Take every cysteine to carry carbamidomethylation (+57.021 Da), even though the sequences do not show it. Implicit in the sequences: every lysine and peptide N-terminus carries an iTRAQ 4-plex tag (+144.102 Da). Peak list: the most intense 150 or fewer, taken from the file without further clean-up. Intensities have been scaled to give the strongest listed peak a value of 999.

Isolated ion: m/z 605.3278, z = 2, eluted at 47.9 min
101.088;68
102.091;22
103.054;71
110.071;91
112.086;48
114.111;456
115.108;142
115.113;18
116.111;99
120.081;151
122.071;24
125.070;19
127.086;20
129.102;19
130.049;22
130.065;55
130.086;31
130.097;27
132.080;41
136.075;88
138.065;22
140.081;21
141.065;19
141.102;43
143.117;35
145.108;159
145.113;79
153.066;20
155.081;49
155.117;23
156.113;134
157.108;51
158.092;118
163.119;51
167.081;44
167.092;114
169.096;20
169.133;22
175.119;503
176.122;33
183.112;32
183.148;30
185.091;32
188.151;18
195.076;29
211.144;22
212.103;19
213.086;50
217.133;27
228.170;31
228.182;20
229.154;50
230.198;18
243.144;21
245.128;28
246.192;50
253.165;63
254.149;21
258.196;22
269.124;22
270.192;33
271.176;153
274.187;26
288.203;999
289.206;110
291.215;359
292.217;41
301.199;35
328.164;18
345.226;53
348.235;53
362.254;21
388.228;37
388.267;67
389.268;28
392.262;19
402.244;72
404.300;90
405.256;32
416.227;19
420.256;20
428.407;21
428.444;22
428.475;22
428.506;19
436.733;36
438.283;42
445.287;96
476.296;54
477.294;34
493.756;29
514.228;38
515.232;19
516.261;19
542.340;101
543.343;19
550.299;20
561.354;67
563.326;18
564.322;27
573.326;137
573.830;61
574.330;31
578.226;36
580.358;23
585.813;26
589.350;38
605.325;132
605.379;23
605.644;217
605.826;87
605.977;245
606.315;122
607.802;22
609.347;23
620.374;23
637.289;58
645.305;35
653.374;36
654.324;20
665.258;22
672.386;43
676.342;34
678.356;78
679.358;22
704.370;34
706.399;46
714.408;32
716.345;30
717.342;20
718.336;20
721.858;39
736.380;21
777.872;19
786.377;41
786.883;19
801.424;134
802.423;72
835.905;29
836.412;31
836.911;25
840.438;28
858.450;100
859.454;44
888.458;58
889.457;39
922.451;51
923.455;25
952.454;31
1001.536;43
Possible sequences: {"LSPFM[Oxidation]ADIR": 0.99}
Modifications: oxidation on M5
Theoretical neutral mass: 1208.6345 Da
Error: +5.4 ppm
Intensity explained: 47%
From protein: Filamin-A (FLNA, P21333)
Protein's organism: Homo sapiens
Stretches of unproven order: P3-F4, A6-D7
Matched peaks: 288.203 [y2], 175.119 [y1], 114.111 [reporter], 145.108 [cleaved tag], 271.176 [y2-NH3], 120.081 [immonium F], 115.108 [reporter], 573.326 [precursor-CH4SO(2+)], 801.424 [y7-CH4SO], 605.325 [precursor(2+)], 158.092 [y1-NH3], 289.206 [y2 isotope], 858.450 [b7-CH4SO], 116.111 [reporter], 605.826 [precursor(2+) isotope], 802.423 [y7-CH4SO isotope], 561.354 [a4], 573.830 [precursor-CH4SO(2+) isotope], 888.458 [y8-CH4SO], 345.226 [b2], 922.451 [b7], 157.108 [y1-H2O], 112.086 [immonium R-NH3], 859.454 [b7-CH4SO isotope], 672.386 [b5-CH4SO], 889.457 [y8-CH4SO isotope], 589.350 [b4], 578.226 [internal PFM[Oxidation]AD], 704.370 [y6-CH4SO], 270.192 [y2-H2O], 176.122 [y1 isotope], 952.454 [y8], 574.330 [precursor-CH4SO(2+) 2nd isotope], 923.455 [b7 isotope], 258.196 [b1], 736.380 [b5], 230.198 [a1], 115.113 [reporter]

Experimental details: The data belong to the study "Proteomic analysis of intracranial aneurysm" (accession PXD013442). Sample from Homo sapiens. Conditions of this sample: material: brain vessel tissue; groups in itraq mix: control and three intracranial aneurysm subgroups (pooled). Digest: trypsin. Spectra were acquired by HCD fragmentation; the instrument was LTQ Orbitrap.